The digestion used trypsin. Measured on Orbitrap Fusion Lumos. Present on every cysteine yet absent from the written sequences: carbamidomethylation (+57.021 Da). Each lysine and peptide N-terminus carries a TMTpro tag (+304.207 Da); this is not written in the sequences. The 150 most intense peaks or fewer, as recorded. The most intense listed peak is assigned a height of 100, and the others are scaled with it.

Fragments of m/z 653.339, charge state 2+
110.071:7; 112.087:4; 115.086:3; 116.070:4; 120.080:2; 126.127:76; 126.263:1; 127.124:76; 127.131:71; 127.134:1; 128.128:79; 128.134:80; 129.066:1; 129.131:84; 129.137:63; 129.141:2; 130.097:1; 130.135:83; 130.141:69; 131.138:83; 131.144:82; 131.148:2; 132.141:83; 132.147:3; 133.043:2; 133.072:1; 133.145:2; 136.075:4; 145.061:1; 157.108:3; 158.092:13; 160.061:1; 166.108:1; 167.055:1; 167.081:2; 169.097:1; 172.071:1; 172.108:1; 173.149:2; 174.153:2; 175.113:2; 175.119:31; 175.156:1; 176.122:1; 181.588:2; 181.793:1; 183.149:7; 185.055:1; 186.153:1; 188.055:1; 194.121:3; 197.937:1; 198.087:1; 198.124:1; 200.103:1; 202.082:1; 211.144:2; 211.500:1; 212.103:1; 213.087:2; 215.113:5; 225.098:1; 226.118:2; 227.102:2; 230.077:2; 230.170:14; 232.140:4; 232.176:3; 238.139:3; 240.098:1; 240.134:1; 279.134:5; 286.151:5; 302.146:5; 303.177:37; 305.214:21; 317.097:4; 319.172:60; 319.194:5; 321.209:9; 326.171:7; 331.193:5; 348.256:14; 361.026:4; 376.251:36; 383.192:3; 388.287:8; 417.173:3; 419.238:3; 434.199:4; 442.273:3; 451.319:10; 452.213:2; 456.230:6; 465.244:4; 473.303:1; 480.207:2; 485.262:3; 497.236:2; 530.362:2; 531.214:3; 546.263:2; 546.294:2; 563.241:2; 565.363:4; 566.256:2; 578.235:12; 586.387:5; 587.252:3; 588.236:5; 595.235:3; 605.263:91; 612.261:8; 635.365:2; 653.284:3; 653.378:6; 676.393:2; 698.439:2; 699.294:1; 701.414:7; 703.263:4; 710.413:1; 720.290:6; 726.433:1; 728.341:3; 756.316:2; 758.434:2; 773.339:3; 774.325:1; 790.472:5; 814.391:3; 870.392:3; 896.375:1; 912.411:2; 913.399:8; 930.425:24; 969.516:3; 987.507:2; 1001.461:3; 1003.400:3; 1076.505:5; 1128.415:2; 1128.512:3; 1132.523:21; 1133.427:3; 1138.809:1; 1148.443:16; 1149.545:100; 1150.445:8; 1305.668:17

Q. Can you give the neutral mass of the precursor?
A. With 1.00728 as the proton mass, (m/z − 1.00728) × 2 = 1304.663 Da.

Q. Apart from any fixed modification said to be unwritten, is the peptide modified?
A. Nope.

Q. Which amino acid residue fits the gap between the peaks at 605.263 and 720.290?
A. They sit 115.027 apart, and that matches aspartate (D) (residue mass 115.027).

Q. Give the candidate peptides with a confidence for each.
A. APLDGNDSGR (firm, 99%)

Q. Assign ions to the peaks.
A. immonium R-NH3 = 112.087, reporter = 126.127, reporter = 127.124, reporter = 127.131, reporter = 127.134, reporter = 128.128, reporter = 128.134, reporter = 129.131, reporter = 129.137, reporter = 129.141, reporter = 130.135, reporter = 130.141, reporter = 131.138, reporter = 131.144, reporter = 131.148, reporter = 132.141, reporter = 132.147, reporter = 133.145, internal SG = 145.061, y1-H2O = 157.108, y1-NH3 = 158.092, internal GN = 172.071, y1 = 175.119, y1 isotope = 176.122, internal PL-CO = 183.149, internal ND-CO = 202.082, internal PL = 211.144, y2-NH3 = 215.113, internal ND = 230.077, y2 = 232.140, y3-NH3 = 302.146, tag ion = 305.214, y3 = 319.172, internal PLD = 326.171, a1 = 348.256, b1 = 376.251, internal PLDG = 383.192, y4-NH3 = 417.173, y4 = 434.199, b2 = 473.303, internal PLDGN = 497.236, y5-NH3 = 531.214, b3 = 586.387, y6-H2O = 587.252, y6-NH3 = 588.236, y6 = 605.263, internal PLDGND = 612.261, b4 = 701.414, y7-NH3 = 703.263, y7 = 720.290, b5 = 758.434, y9-H2O = 912.411, y9-NH3 = 913.399, y9 = 930.425, b7 = 987.507, p = 1305.668

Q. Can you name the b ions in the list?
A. b1, b2, b3, b4, b5 and b7.

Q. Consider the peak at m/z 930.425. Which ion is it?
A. m/z 930.425 represents y9, namely the last 9 residues (PLDGNDSGR), charge 1+.